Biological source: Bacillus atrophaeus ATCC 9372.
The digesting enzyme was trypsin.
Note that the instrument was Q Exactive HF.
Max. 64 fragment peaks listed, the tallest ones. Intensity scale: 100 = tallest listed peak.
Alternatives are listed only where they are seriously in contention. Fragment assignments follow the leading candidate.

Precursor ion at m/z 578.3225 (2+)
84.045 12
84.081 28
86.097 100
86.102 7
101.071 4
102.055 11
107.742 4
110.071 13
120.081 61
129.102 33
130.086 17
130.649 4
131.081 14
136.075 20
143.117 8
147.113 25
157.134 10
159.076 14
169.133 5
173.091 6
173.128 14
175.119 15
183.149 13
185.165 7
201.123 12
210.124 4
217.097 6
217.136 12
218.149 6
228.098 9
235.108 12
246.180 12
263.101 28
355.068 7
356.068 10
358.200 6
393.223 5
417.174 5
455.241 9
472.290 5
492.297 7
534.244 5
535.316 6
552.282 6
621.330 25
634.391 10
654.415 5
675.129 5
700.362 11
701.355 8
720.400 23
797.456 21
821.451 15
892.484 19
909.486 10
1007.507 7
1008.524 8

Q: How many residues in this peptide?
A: A total of 11 residues.

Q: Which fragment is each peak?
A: y(1) +K (147.113) | y(2) +V (246.180) | y(5) +AFA (535.316) | y(6) +V (634.391) | y(7) +Y (797.456) | b(2) +SA (159.076) | b(6) (621.330) | y(1)-H2O (129.102) | y(1)-NH3 (130.086) | b(3)-H2O (228.098) | a(2) (131.081) | internal SI-CO (173.128) | internal SI (201.123) | imm K-NH3 (84.081) | imm L/I (86.097) | imm F (120.081) | imm Y (136.075)

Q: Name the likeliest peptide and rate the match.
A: SASIYVAFAVK (99%)

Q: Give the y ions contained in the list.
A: y1, y2, y5, y6 and y7.

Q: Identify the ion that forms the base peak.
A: m/z: 86.097 | Ion: imm L/I | Description: the immonium ion of leucine or isoleucine

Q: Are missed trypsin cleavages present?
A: Zero missed sites.

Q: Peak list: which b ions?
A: b2 and b6.